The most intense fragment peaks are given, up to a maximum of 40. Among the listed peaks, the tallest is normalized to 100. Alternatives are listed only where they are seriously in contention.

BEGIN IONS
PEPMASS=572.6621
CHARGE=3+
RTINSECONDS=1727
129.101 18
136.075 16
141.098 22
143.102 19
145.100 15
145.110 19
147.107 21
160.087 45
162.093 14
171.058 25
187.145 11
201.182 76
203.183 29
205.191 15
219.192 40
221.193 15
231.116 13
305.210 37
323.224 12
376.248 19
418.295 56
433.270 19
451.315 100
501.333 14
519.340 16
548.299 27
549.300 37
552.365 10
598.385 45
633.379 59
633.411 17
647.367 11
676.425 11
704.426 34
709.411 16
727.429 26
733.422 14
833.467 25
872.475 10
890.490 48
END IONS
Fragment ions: 451.315 -> y1, 598.385 -> y2, 727.429 -> y3, 418.295 -> b1, 519.340 -> b2, 633.379 -> b3, 704.426 -> b4, 833.467 -> b5, 890.490 -> b6, 709.411 -> y3-H2O, 501.333 -> b2-H2O, 872.475 -> b6-H2O, 676.425 -> a4, 305.210 -> whole tag
Suggested sequence: [+304.2054]-LTNAEGVEFK[+304.2054]
Confidence: very strong, 99%
Calculated monoisotopic mass: 1714.9715 Da; Explained intensity: 46%; Backbone bonds with an ion: 9 of 9; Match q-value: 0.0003; Organism: Mus musculus; Measured neutral mass: 1714.964 Da; Residues whose order the peaks leave open: none

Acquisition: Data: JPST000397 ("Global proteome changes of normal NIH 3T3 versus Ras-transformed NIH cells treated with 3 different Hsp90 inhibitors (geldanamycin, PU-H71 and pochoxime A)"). The sample was prepared from Mus musculus. The sample: material: cultured fibroblast cells; time: 24 h treatment; medium: DMEM with 10% fetal bovine serum; mixed in run: normal NIH-3T3 and Ras-transformed NIH-3T3 cells treated with vehicle (DMSO), geldanamycin, PU-H71 or pochoxime A. Digestion of the proteins employed trypsin. The experiment used TripleTOF 5600 as its mass spectrometer.